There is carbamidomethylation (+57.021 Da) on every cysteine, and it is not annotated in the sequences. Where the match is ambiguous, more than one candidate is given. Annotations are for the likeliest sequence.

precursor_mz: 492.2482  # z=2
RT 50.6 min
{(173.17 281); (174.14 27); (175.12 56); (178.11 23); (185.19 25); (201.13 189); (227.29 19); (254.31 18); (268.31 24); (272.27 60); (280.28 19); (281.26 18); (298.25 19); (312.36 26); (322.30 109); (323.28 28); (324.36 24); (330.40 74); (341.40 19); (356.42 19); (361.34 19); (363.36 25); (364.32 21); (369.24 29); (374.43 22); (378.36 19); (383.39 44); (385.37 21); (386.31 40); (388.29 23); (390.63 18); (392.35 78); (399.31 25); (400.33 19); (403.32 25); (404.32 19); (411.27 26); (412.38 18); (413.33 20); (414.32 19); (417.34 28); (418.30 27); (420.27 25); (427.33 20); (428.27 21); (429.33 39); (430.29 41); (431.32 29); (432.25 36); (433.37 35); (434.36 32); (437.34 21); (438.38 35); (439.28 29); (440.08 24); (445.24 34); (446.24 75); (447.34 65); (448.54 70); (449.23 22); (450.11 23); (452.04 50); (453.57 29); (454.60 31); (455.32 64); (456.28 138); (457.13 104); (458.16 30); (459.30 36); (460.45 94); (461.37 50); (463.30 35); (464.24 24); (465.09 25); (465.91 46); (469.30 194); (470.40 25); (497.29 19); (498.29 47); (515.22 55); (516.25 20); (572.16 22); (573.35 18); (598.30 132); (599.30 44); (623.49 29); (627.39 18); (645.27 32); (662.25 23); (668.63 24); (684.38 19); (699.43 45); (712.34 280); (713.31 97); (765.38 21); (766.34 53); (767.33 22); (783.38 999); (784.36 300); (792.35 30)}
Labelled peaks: y1 +R 175.12 | y2 +F 322.30 | y3 +F 469.30 | y4 +E 598.30 | y5 +N 712.34 | y6 +A 783.38 | b2 +SL 201.13 | b5 +ANE 515.22 | b6 +F 662.25 | y6-H2O 765.38 | y6-NH3 766.34 | b6-NH3 645.27 | b7-NH3 792.35 | a2 173.17 | y3 13C 470.40 | b5 13C 516.25 | y4 13C 599.30 | y5 13C 713.31 | y6-NH3 13C 767.33 | y6 13C 784.36
Peptide candidates:
- SLANEFFR (very strong)
Modified residues: none
Theoretical neutral mass: 982.4872 Da
Backbone bonds with an ion: 6 of 7
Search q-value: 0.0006
Protein match: Ribose ABC transporter, periplasmic ribose-binding subunit (rbsB, Q88K38)
Protein's organism: Pseudomonas putida
Neutral mass: 982.482 Da
Order not shown by the fragments: S1-L2

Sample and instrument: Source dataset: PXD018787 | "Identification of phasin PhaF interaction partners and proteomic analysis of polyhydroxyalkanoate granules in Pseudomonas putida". The sample material stems from Pseudomonas putida KT2440. The sample: strain: KT2440; material: PHA granules; medium: M63 nitrogen-limited minimal medium with 15 mM sodium octanoate; time: 24 hours; extract: sucrose gradient granule isolation. The sample was digested using trypsin. Tandem mass spectra were obtained on LTQ Orbitrap Velos by means of CID fragmentation. Fragment tolerance: 0.5 m/z.